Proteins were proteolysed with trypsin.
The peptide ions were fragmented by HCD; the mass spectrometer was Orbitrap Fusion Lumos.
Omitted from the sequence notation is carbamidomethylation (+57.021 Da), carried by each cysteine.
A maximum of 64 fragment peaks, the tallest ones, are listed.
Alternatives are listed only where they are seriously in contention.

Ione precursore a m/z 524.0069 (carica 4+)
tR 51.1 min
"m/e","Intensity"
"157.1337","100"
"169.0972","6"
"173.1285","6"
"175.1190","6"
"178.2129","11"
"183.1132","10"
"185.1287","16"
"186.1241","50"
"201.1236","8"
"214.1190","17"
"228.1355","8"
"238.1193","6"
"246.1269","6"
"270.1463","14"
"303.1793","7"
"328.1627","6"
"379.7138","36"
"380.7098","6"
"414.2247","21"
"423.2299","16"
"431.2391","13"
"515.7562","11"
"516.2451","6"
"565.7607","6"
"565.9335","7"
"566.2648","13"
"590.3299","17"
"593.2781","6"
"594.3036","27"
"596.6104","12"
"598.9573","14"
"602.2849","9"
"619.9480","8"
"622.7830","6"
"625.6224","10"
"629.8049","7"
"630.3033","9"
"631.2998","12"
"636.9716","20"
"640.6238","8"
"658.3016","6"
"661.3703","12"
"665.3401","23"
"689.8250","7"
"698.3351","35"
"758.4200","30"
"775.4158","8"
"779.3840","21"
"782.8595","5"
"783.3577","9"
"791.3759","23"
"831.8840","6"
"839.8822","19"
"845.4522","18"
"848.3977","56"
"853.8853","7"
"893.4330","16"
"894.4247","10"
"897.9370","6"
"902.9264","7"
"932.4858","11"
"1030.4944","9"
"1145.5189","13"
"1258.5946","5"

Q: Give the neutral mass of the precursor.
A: 2091.998 Da, the result of (m/z minus 1.00728) times 4.

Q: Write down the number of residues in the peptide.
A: A total of 17 residues.

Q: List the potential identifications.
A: ALNVNWHIDHNNAYQQR
Probability correct: 99%

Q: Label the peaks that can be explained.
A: 175.1190 is y1 +R, 303.1793 is y2 +Q, 431.2391 is y3 +Q, 594.3036 is y4 +Y, 665.3401 is y5 +A, 779.3840 is y6 +N, 893.4330 is y7 +N, 1030.4944 is y8 +H, 1145.5189 is y9 +D, 1258.5946 is y10 +I, 629.8049 is y10 2+, 698.3351 is y11 2+ +H, 791.3759 is y12 2+ +W, 848.3977 is y13 2+ +N, 565.9335 is y13 3+, 897.9370 is y14 2+ +V, 598.9573 is y14 3+, 636.9716 is y15 3+ +N, 185.1287 is b2 +AL, 689.8250 is y11-NH3 2+, 782.8595 is y12-NH3 2+, 839.8822 is y13-NH3 2+, 157.1337 is a2, 186.1241 is int NV-CO, 214.1190 is int NV, 228.1355 is int LN, 328.1627 is int NVN, 566.2648 is y13 3+ iso1, 630.3033 is y10 2+ iso1, 783.3577 is y12-NH3 2+ iso1
Probably mixed in: LSSPATLNSR, 2+, precursor 523.29. Ions: 201.1236 is b2, 590.3299 is y5, 661.3703 is y6, 758.4200 is y7, 845.4522 is y8, 932.4858 is y9